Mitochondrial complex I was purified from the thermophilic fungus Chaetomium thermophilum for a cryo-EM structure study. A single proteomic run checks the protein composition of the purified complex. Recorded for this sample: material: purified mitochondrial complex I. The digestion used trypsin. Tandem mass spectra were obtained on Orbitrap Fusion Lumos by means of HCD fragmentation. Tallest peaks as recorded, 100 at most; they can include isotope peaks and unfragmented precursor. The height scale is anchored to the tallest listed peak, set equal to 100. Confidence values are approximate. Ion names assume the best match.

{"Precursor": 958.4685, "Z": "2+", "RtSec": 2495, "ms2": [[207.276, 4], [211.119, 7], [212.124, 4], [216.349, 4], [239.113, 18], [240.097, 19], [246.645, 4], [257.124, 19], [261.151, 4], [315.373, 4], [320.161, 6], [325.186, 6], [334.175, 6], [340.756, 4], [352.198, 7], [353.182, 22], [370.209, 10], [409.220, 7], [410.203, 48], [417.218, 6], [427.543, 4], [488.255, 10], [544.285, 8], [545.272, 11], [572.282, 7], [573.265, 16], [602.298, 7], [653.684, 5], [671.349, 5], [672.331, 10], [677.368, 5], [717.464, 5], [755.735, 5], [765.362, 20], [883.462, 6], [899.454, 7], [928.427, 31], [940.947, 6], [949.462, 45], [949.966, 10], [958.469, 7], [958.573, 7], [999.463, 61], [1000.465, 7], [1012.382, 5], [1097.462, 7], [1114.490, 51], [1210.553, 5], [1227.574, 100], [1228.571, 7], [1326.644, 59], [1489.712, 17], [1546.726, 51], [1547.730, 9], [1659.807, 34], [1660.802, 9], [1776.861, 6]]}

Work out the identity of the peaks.
y(3) at 417.218, y(4) at 488.255, y(5) at 602.298, y(6) at 765.362, y(7) at 928.427, y(8) at 999.463, y(9) at 1114.490, y(10) at 1227.574, y(11) at 1326.644, y(12) at 1489.712, y(13) at 1546.726, y(14) at 1659.807, b(2) at 257.124, b(3) at 370.209, y(9)-NH3 at 1097.462, y(10)-NH3 at 1210.553, b(2)-H2O at 239.113, b(2)-NH3 at 240.097, b(3)-H2O at 352.198, b(3)-NH3 at 353.182, b(4)-H2O at 409.220, b(4)-NH3 at 410.203, b(5)-H2O at 572.282, b(5)-NH3 at 573.265, b(6)-H2O at 671.349, b(6)-NH3 at 672.331, b(8)-H2O at 899.454, parent-H2O^2+ at 949.462, parent^2+ at 958.469, internal GYV at 320.161, internal LGY at 334.175, parent-H2O^2+ M+1 at 949.966, y(8) M+1 at 1000.465, y(10) M+1 at 1228.571, y(13) M+1 at 1547.730, y(14) M+1 at 1660.802

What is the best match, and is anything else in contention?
{"QQLGYVLDAYYNAQNR": "high, 99%"}

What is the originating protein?
1,3-beta-glucanosyltransferase (CTHT_0068680, G0SH48, Chaetomium thermophilum), residues 411 to 426.